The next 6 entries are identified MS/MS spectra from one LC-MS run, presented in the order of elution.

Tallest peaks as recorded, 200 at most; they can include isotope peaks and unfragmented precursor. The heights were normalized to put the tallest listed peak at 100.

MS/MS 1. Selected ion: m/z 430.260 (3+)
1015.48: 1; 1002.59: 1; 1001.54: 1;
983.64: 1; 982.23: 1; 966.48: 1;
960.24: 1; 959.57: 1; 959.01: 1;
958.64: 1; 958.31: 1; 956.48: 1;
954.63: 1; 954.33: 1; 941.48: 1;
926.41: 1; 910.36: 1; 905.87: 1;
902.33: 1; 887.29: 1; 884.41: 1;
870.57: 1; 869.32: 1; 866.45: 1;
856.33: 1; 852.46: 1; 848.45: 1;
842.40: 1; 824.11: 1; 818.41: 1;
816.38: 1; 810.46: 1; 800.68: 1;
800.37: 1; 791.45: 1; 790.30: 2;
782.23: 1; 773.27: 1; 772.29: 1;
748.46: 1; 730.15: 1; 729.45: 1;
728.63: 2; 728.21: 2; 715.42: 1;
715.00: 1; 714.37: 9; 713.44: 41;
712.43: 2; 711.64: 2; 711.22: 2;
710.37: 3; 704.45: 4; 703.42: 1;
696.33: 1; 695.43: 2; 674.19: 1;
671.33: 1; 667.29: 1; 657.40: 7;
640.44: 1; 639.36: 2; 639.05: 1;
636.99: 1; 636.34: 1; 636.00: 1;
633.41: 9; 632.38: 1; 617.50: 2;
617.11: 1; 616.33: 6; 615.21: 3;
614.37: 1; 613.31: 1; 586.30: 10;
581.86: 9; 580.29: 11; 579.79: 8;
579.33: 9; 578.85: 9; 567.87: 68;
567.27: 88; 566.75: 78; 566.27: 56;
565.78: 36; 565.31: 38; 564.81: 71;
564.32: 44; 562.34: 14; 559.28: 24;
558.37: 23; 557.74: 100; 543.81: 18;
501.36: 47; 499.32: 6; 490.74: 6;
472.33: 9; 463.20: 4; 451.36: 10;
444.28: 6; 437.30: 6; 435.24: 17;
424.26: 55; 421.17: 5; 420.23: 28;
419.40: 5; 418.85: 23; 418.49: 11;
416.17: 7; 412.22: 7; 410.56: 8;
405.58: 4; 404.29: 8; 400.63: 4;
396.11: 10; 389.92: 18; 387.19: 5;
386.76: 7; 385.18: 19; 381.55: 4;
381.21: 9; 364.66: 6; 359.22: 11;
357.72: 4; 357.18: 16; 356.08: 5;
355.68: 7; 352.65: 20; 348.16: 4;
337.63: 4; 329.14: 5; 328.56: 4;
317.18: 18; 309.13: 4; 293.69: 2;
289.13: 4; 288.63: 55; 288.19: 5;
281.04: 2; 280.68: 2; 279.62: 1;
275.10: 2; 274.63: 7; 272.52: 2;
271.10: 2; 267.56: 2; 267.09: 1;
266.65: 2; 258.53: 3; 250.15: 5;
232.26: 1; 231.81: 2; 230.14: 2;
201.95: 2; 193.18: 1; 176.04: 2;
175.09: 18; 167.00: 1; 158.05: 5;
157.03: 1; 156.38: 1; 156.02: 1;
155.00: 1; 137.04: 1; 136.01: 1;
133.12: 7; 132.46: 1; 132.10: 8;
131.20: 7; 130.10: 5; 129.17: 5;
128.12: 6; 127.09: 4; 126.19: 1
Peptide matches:
#1 [+304.2071]-DRPGSLALR | probable
Fragment matches:
  557.74 b8 2+
  288.63 b2 2+
  424.26 prec-H2O 3+
  501.36 b7 2+
  713.44 y7
  420.23 b1
  559.28 y5 or b2-NH3
  175.09 y1
  435.24 y8 2+
  359.22 y3
  472.33 y4
  714.37 y7 isotope
  616.33 y6
  158.05 y1-NH3
  288.19 y2
  421.17 b1 isotope
  712.43 b4-H2O
  695.43 y7-H2O
  696.33 y7-H2O isotope

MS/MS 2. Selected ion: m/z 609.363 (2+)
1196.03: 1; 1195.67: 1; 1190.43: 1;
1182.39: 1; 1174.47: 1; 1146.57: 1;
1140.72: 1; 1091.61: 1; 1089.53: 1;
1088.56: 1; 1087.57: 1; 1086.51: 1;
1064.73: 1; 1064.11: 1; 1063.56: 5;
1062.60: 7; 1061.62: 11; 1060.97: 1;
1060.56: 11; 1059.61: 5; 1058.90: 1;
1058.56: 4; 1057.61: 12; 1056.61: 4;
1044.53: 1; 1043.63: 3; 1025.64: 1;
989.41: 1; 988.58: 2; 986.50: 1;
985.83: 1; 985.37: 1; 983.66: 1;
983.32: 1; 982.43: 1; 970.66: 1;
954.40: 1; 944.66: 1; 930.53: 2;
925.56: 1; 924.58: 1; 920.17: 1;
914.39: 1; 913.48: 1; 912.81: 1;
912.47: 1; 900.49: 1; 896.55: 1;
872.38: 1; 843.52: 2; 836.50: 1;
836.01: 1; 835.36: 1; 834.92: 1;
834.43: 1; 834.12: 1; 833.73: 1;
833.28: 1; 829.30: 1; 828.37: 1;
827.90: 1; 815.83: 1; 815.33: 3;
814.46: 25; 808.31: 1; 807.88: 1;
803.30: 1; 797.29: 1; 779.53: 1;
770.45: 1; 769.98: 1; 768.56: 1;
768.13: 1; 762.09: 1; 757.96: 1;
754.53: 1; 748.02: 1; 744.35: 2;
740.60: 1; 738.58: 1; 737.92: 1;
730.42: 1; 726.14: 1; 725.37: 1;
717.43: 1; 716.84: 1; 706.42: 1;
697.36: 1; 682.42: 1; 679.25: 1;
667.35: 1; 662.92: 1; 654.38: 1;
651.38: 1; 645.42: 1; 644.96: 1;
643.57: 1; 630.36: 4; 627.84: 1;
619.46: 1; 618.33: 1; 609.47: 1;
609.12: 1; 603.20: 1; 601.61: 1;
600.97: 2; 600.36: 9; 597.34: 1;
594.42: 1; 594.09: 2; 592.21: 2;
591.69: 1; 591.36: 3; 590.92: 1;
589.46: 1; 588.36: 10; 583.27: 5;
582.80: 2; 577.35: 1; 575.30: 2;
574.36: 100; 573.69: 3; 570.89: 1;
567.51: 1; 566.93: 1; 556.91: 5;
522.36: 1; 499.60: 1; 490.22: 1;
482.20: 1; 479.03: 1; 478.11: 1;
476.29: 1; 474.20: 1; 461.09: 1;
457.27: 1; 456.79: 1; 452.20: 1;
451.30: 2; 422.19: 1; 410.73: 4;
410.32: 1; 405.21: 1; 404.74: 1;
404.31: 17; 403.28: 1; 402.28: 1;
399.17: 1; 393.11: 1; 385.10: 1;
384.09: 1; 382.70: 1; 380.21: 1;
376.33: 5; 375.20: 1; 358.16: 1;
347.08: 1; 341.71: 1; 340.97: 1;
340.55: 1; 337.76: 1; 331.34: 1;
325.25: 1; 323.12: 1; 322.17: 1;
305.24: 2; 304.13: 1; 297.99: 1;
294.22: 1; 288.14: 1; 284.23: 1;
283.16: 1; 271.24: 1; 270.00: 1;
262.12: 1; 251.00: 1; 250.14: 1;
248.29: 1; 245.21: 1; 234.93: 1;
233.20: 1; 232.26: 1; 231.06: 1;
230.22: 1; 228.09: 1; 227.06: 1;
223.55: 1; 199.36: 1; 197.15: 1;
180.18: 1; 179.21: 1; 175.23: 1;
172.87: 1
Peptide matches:
#1 [+304.2071]-VPENVSLR | secure
Fragment matches:
  814.46 y7
  404.31 b1
  588.36 y5
  600.36 prec-H2O 2+
  376.33 a1
  630.36 b3
  815.33 y7 isotope
  1043.63 b7
  843.52 b5
  744.35 b4
  589.46 y5 isotope
  1044.53 b7 isotope

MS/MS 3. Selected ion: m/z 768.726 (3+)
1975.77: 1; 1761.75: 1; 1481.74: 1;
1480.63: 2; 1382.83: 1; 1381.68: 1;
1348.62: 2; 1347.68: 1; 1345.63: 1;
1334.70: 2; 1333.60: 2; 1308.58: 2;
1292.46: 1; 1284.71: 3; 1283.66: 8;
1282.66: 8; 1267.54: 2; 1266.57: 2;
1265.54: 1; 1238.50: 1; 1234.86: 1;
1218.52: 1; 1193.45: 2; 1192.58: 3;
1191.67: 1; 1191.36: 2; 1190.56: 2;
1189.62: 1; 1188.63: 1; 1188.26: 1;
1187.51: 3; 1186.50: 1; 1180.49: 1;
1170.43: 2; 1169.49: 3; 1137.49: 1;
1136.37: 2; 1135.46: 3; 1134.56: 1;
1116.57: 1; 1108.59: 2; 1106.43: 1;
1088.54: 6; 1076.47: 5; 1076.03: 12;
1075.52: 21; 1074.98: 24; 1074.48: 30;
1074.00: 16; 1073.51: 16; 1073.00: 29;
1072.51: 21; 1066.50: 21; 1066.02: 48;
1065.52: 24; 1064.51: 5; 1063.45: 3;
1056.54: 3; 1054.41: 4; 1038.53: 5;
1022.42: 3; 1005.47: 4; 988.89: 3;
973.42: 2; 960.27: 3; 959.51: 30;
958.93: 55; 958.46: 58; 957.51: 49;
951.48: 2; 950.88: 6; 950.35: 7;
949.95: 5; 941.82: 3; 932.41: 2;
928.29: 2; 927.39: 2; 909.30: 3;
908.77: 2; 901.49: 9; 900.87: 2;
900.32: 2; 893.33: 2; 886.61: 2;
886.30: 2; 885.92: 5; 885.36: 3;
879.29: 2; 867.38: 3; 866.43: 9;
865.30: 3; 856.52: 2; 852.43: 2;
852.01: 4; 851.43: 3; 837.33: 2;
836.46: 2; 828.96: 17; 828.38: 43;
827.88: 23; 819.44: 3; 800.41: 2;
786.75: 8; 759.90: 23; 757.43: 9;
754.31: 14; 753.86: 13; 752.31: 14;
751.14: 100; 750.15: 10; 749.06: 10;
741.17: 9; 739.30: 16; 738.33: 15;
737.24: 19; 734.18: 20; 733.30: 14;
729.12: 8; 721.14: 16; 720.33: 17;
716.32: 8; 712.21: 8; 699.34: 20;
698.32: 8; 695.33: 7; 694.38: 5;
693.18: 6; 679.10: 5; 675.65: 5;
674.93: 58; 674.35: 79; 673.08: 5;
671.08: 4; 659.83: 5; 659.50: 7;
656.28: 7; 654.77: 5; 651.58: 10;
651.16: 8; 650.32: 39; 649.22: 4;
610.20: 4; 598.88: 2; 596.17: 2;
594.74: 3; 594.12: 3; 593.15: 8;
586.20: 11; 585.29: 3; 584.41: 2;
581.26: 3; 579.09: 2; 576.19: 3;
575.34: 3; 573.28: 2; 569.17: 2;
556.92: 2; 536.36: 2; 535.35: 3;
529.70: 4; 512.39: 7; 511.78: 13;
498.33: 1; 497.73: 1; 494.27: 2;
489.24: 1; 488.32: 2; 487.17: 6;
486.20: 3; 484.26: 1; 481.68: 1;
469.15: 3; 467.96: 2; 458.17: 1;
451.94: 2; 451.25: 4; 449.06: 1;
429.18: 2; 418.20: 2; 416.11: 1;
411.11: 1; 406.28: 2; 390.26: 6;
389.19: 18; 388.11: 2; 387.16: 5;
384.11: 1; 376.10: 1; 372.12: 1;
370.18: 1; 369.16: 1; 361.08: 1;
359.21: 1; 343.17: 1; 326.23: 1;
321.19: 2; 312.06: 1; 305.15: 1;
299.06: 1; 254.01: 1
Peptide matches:
#1 [+304.2071]-TEDSERPLDGTPVVDVDR | secure
Fragment matches:
  674.35 b9 2+
  958.46 b15 2+
  957.51 y9
  1066.02 b17 2+
  828.38 y15 2+
  650.32 b3
  1072.51 y10
  737.24 b4
  389.19 y3
  720.33 y13 2+ or b4-NH3
  753.86 b11 2+
  511.78 b6 2+
  586.20 y5-NH3
  866.43 b5
  1282.66 y12
  651.16 b3 isotope
  1283.66 y12 isotope
  390.26 y3 isotope
  487.17 y4-NH3
  1005.47 b6-NH3
  851.43 b13 2+
  867.38 b5 isotope
  1022.42 b6
  885.36 y16 2+
  486.20 y4-H2O
  535.35 b2
  900.87 b14 2+
  406.28 b1
  488.32 y4-NH3 isotope

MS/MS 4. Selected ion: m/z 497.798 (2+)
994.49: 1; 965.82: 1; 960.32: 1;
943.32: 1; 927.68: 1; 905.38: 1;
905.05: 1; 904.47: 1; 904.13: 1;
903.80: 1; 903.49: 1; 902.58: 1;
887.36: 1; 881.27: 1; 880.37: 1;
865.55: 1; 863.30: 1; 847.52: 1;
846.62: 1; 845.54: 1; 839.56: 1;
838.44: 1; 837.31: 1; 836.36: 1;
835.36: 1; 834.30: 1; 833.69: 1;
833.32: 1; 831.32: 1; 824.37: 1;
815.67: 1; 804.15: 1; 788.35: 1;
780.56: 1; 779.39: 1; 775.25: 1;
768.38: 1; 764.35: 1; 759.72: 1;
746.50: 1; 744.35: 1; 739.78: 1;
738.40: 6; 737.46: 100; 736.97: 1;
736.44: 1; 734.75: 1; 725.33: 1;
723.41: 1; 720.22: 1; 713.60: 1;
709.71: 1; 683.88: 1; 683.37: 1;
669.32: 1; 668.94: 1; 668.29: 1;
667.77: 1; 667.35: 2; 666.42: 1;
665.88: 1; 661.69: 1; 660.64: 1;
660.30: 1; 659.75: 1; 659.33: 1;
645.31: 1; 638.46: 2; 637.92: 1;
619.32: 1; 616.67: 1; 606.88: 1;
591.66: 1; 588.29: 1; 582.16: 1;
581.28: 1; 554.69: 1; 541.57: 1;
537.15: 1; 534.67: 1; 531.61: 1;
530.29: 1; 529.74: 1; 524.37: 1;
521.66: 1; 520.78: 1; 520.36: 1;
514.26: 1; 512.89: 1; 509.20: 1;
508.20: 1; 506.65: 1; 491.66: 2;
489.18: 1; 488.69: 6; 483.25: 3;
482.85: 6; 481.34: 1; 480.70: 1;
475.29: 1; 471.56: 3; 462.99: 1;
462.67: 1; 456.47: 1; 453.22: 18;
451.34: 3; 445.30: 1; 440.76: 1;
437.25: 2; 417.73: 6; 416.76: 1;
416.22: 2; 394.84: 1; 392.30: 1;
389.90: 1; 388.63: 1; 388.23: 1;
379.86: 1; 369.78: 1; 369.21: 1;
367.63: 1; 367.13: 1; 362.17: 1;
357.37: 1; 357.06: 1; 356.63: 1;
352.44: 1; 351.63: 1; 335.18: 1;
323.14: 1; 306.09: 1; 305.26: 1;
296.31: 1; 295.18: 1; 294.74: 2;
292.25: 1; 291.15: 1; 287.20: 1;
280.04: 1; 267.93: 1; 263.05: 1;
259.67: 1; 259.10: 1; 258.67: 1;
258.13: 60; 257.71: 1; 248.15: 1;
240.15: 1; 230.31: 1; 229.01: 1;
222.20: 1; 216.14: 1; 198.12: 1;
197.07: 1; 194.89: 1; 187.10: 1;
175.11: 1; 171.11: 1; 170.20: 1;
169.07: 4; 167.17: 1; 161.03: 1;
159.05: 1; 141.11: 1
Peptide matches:
#1 [+304.2071]-GIYVPAA | probable
Fragment matches:
  737.46 b4
  258.13 y3
  453.22 b6 2+
  738.40 b4 isotope
  488.69 prec-H2O 2+

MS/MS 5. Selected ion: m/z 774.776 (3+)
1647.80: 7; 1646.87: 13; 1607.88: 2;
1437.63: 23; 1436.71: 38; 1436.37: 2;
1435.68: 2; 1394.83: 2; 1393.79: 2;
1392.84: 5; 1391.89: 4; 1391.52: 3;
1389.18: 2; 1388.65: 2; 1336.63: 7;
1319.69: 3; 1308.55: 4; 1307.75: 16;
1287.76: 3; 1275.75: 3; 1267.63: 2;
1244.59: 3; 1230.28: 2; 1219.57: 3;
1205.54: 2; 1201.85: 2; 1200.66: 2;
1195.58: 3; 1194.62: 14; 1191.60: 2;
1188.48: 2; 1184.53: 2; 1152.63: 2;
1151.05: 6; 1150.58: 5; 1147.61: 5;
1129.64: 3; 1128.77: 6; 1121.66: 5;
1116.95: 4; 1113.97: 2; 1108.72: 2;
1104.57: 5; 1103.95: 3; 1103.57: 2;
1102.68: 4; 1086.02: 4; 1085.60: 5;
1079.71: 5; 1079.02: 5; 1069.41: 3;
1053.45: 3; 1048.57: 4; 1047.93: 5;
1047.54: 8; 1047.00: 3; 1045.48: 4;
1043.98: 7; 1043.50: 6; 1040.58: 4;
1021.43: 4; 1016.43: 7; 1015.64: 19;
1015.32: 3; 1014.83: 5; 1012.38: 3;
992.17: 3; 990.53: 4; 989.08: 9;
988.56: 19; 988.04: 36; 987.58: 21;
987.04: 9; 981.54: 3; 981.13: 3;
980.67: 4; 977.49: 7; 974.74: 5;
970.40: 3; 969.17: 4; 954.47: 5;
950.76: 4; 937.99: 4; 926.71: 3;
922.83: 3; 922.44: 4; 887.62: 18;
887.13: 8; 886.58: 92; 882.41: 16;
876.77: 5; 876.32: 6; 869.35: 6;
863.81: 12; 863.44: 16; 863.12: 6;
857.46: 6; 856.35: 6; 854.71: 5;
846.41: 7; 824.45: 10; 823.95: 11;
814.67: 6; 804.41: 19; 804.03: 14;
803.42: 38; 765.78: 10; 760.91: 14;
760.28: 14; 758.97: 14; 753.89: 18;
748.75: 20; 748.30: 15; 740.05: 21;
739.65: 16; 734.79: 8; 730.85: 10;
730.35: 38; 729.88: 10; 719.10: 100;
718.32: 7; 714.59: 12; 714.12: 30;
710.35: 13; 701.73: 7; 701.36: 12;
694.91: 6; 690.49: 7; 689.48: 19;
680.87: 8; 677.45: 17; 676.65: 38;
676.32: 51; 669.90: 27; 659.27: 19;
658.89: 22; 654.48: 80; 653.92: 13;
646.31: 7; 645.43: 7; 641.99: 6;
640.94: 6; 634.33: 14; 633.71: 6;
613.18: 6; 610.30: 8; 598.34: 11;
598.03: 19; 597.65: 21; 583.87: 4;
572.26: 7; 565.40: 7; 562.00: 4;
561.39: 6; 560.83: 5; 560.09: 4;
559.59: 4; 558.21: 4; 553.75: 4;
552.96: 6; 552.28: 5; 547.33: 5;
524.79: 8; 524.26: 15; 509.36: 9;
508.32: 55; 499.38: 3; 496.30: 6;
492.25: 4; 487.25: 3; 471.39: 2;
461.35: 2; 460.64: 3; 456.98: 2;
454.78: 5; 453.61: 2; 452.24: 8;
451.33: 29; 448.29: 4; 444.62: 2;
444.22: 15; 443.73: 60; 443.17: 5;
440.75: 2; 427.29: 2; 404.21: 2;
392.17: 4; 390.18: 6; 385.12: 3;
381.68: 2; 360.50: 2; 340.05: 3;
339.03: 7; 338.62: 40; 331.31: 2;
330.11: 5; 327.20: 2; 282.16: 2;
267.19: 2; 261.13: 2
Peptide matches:
#1 [+304.2071]-WVVNPM[+15.9949]FIEPLPQK[+304.2071] | secure
Fragment matches:
  719.10 b9 2+
  886.58 y5
  654.48 b8 2+
  443.73 y5 2+
  508.32 y6 2+
  676.32 y3
  338.62 y3 2+
  803.42 b4
  1436.71 b9
  451.33 y1
  1437.63 b9 isotope
  689.48 b3
  598.03 b7 2+
  1015.64 y6
  1307.75 b8
  863.44 b12-H2O 2+
  760.91 y10 2+
  1194.62 b7
  1646.87 b11
  823.95 b11 2+
  452.24 y1 isotope
  1047.54 b6
  1647.80 b11 isotope
  690.49 b3 isotope
  1128.77 y7
  1129.64 y7 isotope
  1195.58 b7 isotope
  1275.75 y8

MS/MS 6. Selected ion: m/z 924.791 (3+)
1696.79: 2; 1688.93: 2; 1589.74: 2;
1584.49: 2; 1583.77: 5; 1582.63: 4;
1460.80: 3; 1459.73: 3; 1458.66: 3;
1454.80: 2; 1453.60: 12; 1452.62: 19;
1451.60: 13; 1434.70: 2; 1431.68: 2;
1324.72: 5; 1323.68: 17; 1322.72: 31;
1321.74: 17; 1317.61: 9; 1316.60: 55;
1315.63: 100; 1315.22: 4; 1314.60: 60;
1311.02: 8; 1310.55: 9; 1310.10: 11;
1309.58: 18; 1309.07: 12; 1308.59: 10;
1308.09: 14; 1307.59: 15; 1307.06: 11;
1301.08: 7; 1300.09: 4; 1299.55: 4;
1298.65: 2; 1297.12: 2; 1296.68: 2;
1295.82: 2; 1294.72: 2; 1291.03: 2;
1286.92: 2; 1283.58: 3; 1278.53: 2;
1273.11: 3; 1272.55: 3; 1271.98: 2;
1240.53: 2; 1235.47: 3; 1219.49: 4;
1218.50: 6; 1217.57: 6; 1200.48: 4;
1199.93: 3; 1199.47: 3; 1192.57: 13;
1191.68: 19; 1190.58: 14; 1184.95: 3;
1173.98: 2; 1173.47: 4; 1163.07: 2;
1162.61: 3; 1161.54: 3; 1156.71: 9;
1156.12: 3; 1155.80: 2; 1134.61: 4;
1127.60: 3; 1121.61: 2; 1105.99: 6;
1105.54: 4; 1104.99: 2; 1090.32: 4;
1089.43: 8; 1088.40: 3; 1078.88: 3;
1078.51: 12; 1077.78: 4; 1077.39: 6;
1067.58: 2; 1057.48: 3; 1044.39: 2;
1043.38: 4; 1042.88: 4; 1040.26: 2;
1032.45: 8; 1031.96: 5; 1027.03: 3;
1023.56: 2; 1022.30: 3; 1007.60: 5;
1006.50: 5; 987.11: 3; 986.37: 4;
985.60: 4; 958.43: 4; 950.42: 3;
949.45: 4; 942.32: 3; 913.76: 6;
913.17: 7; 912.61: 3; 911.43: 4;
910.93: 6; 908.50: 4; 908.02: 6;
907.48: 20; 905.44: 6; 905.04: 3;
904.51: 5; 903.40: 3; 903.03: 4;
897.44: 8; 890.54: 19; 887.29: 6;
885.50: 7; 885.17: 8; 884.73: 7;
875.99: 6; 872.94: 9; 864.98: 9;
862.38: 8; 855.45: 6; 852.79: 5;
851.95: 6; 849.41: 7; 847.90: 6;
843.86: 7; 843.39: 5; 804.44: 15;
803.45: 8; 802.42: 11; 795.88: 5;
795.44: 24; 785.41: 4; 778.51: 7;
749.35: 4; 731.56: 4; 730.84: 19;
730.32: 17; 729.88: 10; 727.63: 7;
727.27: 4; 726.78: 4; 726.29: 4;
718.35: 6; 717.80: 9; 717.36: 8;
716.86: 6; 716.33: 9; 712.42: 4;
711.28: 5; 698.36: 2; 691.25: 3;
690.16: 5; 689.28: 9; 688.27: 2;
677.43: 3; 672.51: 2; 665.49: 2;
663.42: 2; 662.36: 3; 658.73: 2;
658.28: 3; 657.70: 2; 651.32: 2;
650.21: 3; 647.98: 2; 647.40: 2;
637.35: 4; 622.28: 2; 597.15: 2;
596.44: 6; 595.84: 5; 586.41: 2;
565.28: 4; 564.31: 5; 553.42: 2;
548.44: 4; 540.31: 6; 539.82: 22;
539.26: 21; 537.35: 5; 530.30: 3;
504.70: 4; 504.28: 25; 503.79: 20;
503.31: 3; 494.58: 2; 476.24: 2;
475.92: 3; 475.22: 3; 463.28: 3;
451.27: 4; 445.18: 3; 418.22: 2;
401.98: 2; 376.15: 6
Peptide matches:
#1 [+304.2071]-ASPELFGALMHPEFTEFGSSGTR | secure
Fragment matches:
  1314.60 y12
  907.48 b14-H2O 2+
  503.79 b7 2+
  1321.74 b10
  730.32 b11 2+
  1190.58 b9
  1451.60 y13
  802.42 b5
  689.28 b4
  1217.57 y11
  376.15 b1
  1006.50 b7
  564.31 y6
  711.28 y7
  690.16 b4 isotope
  949.45 b6
  1582.63 y14
  1088.40 y10
  463.28 b2
  950.42 b6 isotope
  1458.66 b11
  1459.73 b11 isotope

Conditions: Species of origin: Streptomyces formicae. Biomass from SFM agar (5 days, cellophane) lysed in SDS, chloroform/methanol precipitation, trypsin digestion in SDC, TMT16plex labelling, pooled, high-pH reversed-phase fractionation, LC-MS/MS on Orbitrap Eclipse. Sample details: material: whole-cell biomass; medium: SFM agar; time: 5 days growth. Digestion enzyme: trypsin. Mass spectrometer: Orbitrap Eclipse. Fragmentation method: CID. Fragment masses are of low resolution, good to about 0.5 m/z.